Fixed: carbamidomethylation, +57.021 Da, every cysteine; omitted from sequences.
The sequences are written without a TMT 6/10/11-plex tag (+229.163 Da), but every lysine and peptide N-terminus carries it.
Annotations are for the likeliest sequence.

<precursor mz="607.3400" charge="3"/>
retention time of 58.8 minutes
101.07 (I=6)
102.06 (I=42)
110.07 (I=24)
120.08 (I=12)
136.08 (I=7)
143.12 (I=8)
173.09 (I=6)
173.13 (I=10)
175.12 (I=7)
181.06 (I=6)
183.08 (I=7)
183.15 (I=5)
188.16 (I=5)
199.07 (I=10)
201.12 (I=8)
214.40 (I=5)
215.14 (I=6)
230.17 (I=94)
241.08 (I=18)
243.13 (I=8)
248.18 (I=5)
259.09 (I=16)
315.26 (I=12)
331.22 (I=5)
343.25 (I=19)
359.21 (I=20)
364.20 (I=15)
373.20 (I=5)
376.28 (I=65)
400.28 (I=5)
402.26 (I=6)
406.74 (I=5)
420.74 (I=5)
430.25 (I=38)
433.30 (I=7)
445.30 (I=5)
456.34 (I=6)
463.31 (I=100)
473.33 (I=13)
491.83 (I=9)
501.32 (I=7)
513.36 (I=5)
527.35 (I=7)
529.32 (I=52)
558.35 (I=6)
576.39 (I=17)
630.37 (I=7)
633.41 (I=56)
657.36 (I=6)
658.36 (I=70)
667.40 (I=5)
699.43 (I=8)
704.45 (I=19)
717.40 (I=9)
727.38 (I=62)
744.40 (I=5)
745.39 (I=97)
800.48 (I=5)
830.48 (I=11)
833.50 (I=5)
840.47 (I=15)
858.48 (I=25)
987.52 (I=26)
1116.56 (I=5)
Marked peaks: 376.28 = y1, 463.31 = y2, 576.39 = y3, 633.41 = y4, 704.45 = y5, 833.50 = y6, 359.21 = b1, 430.25 = b2, 529.32 = b3, 658.36 = b4, 745.39 = b5, 858.48 = b6, 987.52 = b7, 1116.56 = b8, 445.30 = y2-H2O, 727.38 = b5-H2O, 840.47 = b6-H2O, 331.22 = a1, 402.26 = a2, 501.32 = a3, 630.37 = a4, 717.40 = a5, 830.48 = a6, 173.13 = internal SL-CO, 201.12 = internal SL, 215.14 = internal LE-CO, 241.08 = internal EE-H2O, 243.13 = internal LE, 259.09 = internal EE, 102.06 = Imm-E, 230.17 = tag ion
Likeliest peptide: EAVESLEEAGLSK
P(correct): 0.99
Modifications: only the fixed ones; Elemental formula: C73[13C]8H136N16[15N]2O28; Share of listed intensity explained: 78%; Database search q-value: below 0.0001; Protein: EH domain-binding protein 1-like protein 1 (Ehbp1l1, Q99MS7); Species: Mus musculus; Neutral mass: 1818.998 Da; Residues the ladder does not order: none

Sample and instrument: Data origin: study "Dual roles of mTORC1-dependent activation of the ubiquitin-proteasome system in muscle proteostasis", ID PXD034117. The sample was obtained from Mus musculus. Recorded for this sample: material: skeletal muscle. Proteolysis: trypsin. Mass spectrometer: Q Exactive HF.